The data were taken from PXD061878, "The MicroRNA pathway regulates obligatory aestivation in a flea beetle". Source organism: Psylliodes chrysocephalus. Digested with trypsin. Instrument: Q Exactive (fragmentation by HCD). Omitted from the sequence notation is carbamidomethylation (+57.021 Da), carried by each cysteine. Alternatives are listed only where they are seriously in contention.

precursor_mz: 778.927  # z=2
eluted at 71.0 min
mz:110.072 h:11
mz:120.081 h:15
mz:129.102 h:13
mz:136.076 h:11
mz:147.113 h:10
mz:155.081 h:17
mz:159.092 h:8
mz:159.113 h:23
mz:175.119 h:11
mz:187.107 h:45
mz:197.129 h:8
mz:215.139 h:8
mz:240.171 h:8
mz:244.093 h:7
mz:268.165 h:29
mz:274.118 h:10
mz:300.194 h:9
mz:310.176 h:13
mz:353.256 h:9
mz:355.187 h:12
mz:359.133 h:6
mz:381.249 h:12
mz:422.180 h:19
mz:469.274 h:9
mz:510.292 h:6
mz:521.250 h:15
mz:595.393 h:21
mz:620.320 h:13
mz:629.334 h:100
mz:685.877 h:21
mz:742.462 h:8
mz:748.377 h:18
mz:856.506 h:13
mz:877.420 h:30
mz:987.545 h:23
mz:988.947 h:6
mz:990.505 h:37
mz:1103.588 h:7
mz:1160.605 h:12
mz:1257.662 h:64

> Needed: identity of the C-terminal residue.
The residue is arginine (R).

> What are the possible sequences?
1. SVLPGILEQVVSCR (prob. 99%)

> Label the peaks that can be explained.
155.081,int PG
159.113,a2
175.119,y1
187.107,b2
268.165,int LPG
300.194,b3
381.249,int LPGI
422.180,y3
510.292,int PGILE
521.250,y4
620.320,y5
629.334,y11 2+
685.877,y12 2+
748.377,y6
877.420,y7
990.505,y8
1103.588,y9
1160.605,y10
1257.662,y11